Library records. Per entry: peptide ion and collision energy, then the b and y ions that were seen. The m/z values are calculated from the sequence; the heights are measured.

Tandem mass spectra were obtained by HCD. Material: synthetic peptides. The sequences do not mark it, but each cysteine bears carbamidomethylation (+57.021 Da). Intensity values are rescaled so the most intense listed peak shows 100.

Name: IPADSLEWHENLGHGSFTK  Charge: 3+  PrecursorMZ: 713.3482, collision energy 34
147.113;56 <y1>
211.144;38 <b2>
248.160;37 <y2>
270.145;12 <y5++>
282.181;10 <b3>
395.229;14 <y3>
482.261;24 <y4>
484.240;18 <b5>
539.282;63 <y5>
613.799;44 <y11++>
706.839;54 <y12++>
733.363;65 <y7>
771.360;25 <y13++>
827.902;18 <y14++>
846.447;33 <y8>
871.418;37 <y15++>
872.408;25 <b16++>
928.932;89 <y16++>
960.490;74 <y9>
964.450;100 <y17++>
1012.977;46 <y18++>
1089.532;82 <y10>
1226.591;87 <y11>
1412.671;36 <y12>
1541.713;17 <y13>

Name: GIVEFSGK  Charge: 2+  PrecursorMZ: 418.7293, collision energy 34
147.113;24 <y1>
171.113;41 <b2>
204.134;57 <y2>
270.181;5 <b3>
291.166;100 <y3>
438.235;87 <y4>
567.277;54 <y5>
666.346;72 <y6>

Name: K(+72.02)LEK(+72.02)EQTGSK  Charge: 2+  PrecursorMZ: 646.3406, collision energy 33
147.113;24 <y1>
234.145;5 <y2>
291.166;14 <y3>
314.207;25 <b2>
392.214;21 <y4>
443.250;25 <b3>
520.273;12 <y5>
546.283;4 <y9++>
643.366;4 <b4>
649.315;32 <y6>
772.409;3 <b5>
849.431;40 <y7>
978.474;100 <y8>
1091.558;37 <y9>

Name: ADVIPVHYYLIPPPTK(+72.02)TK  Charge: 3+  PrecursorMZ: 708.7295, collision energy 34
147.113;5 <y1>
187.071;4 <b2>
248.160;2 <y2>
286.140;22 <b3>
323.692;5 <y5++>
372.219;39 <y6++>
399.224;7 <b4>
420.745;57 <y7++>
448.277;4 <y3>
496.277;4 <b5>
549.324;5 <y4>
615.361;2 <y10++>
646.377;37 <y5>
732.404;8 <b7>
743.430;61 <y6>
840.483;100 <y7>
895.467;12 <b8>
920.024;2 <y15++>
953.567;4 <y8>
1058.531;26 <b9>
1171.615;37 <b10>
1229.714;2 <y10>
1284.699;10 <b11>
1392.777;2 <y11>

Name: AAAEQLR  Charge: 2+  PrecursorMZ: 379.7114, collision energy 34
143.081;24 <b2>
175.119;58 <y1>
214.119;3 <b3>
288.203;12 <y2>
416.262;24 <y3>
545.304;44 <y4>
616.341;100 <y5>

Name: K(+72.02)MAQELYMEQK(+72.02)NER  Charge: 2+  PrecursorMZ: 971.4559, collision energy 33
175.119;57 <y1>
304.162;14 <y2>
332.164;34 <b2>
403.201;42 <b3>
418.204;14 <y3>
585.266;9 <y8++>
618.321;16 <y4>
660.302;11 <b5>
746.379;37 <y5>
875.422;40 <y6>
936.450;7 <b7>
1006.462;61 <y7>
1169.526;100 <y8>
1282.610;66 <y9>
1411.652;50 <y10>
1539.711;31 <y11>
1610.748;54 <y12>
1741.788;10 <y13>